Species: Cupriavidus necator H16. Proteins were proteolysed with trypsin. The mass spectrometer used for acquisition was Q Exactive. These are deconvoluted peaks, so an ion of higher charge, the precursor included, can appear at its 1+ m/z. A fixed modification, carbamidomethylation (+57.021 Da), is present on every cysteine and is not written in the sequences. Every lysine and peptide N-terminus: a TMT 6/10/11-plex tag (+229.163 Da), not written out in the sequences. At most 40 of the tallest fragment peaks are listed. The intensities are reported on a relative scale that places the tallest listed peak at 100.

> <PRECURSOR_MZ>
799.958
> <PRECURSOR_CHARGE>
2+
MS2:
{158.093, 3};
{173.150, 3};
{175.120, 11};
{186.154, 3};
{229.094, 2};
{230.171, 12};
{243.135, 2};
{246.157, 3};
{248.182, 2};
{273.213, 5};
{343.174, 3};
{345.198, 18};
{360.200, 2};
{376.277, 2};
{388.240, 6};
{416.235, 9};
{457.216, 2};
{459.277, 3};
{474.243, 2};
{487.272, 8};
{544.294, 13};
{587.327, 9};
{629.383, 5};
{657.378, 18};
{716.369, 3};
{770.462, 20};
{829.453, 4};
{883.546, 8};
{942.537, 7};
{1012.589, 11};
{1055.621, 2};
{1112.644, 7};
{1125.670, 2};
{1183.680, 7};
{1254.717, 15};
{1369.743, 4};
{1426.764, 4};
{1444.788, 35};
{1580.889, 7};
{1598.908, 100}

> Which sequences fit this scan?
* DAAGILLEINNAR (almost certain)

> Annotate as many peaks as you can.
175.120: y_1; 246.157: y_2; 360.200: y_3; 474.243: y_4; 587.327: y_5; 716.369: y_6; 829.453: y_7; 942.537: y_8; 1055.621: y_9; 1112.644: y_10; 1183.680: y_11; 1254.717: y_12; 345.198: b_1; 416.235: b_2; 487.272: b_3; 544.294: b_4; 657.378: b_5; 770.462: b_6; 883.546: b_7; 1012.589: b_8; 1125.670: b_9; 158.093: y_1-17; 343.174: y_3-17; 457.216: y_4-17; 388.240: a_2; 459.277: a_3; 629.383: a_5; 1598.908: p; 229.094: internal NN; 243.135: internal LE; 230.171: cleaved tag